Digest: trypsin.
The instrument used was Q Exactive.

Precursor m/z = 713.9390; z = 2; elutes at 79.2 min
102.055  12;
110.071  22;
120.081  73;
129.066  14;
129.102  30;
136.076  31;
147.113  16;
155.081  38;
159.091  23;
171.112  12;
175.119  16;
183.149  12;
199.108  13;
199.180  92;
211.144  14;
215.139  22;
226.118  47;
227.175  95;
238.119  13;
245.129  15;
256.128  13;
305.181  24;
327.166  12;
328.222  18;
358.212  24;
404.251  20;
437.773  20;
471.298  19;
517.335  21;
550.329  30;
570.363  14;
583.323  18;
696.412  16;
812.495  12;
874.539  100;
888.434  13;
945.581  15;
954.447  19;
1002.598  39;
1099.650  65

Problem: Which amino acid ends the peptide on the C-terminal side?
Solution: K = lysine.

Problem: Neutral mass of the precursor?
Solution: 1425.863 Da, i.e. (m/z − 1.00728) × 2.

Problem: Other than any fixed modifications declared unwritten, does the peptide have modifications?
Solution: No modifications to list.

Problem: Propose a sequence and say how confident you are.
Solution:
1. LLTPGAPFILVGTK	0.99

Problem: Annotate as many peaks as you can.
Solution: 120.081 (imm. F), 129.066 (GA internal), 129.102 (y1-H2O), 147.113 (y1), 155.081 (PG internal), 171.112 (TP-CO internal), 199.108 (TP internal), 199.180 (a2), 215.139 (LT internal), 226.118 (PGA internal), 227.175 (b2), 238.119 (TPG-H2O internal), 245.129 (PF internal), 256.128 (TPG internal), 305.181 (y3), 327.166 (TPGA internal), 328.222 (b3), 358.212 (PFI internal), 404.251 (y4), 437.773 (y8(2+)), 471.298 (PFIL internal), 517.335 (y5), 550.329 (y11(2+)), 570.363 (PFILV internal), 583.323 (PGAPFI internal), 874.539 (y8), 945.581 (y9), 1002.598 (y10), 1099.650 (y11)